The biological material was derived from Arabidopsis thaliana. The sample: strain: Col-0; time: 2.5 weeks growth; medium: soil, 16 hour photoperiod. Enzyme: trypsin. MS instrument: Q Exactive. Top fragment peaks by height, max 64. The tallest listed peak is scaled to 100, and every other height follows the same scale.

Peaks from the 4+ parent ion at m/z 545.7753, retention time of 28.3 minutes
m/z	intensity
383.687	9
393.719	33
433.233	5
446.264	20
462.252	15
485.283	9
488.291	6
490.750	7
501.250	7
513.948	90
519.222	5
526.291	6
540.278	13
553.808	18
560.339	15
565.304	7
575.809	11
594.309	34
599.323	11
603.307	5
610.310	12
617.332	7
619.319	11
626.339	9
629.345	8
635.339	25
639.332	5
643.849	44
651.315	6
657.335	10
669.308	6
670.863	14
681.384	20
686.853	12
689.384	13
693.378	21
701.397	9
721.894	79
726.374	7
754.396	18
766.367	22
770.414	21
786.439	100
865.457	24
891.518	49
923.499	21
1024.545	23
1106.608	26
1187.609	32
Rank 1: not identified
Observed mass: 2179.072 Da